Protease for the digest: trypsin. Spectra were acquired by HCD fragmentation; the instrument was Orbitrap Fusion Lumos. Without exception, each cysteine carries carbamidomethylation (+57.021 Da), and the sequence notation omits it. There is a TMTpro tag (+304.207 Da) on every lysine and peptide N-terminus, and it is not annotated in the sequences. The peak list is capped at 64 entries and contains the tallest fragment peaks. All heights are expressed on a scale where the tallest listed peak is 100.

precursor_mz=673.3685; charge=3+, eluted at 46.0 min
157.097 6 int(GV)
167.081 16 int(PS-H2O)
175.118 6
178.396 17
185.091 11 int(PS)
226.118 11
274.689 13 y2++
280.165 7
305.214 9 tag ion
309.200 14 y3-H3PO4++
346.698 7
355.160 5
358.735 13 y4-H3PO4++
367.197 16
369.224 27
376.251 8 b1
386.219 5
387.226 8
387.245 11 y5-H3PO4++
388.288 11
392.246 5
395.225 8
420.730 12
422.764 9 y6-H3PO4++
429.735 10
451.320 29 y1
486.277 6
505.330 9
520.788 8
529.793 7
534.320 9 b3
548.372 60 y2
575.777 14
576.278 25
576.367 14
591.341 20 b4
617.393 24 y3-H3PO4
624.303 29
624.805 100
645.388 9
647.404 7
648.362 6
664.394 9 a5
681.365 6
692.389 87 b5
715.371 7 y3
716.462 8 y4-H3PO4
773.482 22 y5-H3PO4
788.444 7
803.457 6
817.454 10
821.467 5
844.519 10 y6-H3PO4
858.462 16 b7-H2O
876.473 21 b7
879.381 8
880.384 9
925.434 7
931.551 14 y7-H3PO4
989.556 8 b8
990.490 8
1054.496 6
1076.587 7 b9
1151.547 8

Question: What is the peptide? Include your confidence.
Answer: {"ASAGTPSLSAGVS(ph)PK": 0.99}

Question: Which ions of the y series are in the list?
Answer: y1, y2 and y3.